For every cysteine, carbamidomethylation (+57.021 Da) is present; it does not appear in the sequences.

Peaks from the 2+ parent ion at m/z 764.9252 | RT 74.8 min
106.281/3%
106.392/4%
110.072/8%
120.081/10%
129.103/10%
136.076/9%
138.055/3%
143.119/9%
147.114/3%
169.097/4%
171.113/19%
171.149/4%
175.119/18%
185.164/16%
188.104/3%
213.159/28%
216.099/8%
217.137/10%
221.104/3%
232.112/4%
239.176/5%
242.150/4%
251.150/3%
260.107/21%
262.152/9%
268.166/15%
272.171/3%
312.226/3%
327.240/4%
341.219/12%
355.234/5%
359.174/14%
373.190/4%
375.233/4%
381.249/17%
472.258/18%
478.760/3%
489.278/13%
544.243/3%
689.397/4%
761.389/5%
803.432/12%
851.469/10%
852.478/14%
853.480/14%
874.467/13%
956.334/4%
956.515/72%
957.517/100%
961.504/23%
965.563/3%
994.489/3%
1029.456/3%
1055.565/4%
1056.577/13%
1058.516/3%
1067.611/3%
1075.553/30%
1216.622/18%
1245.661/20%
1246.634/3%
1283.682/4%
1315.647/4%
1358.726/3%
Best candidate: VALGLNSANSINISR (99%)
Calculated monoisotopic mass: 1527.8369 Da
Intensity explained: 30%
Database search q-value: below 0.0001
Organism: Escherichia coli
Precursor neutral mass: 1527.836 Da
Residues the ladder does not order: V1-A2, S10-I11
Peak identities:
106.281/3% [?]
106.392/4% [?]
110.072/8% [?]
120.081/10% [?]
129.103/10% [?]
136.076/9% [?]
138.055/3% [?]
143.119/9% [a2+]
147.114/3% [?]
169.097/4% [?]
171.113/19% [b2+]
171.149/4% [?]
175.119/18% [y1+]
185.164/16% [?]
188.104/3% [?]
213.159/28% [?]
216.099/8% [?]
217.137/10% [?]
221.104/3% [?]
232.112/4% [?]
239.176/5% [?]
242.150/4% [internal-ALG]
251.150/3% [?]
260.107/21% [?]
262.152/9% [y2+]
268.166/15% [?]
272.171/3% [?]
312.226/3% [?]
327.240/4% [?]
341.219/12% [b4+]
355.234/5% [internal-ALGL]
359.174/14% [?]
373.190/4% [?]
375.233/4% [y3+]
381.249/17% [?]
472.258/18% [y4-NH3+]
478.760/3% [?]
489.278/13% [y4+]
544.243/3% [?]
689.397/4% [y6+]
761.389/5% [?]
803.432/12% [y7+]
851.469/10% [?]
852.478/14% [?]
853.480/14% [?]
874.467/13% [y8+]
956.334/4% [?]
956.515/72% [?]
957.517/100% [?]
961.504/23% [y9+]
965.563/3% [?]
994.489/3% [?]
1029.456/3% [?]
1055.565/4% [?]
1056.577/13% [?]
1058.516/3% [y10-NH3+]
1067.611/3% [?]
1075.553/30% [y10+]
1216.622/18% [?]
1245.661/20% [y12+]
1246.634/3% [?]
1283.682/4% [?]
1315.647/4% [?]
1358.726/3% [y13+]

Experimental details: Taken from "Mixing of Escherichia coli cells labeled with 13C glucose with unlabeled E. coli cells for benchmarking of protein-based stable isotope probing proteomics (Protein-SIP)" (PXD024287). Sample organism: Escherichia coli. Protease used: trypsin. Spectra were acquired by HCD fragmentation; the instrument was Q Exactive Plus.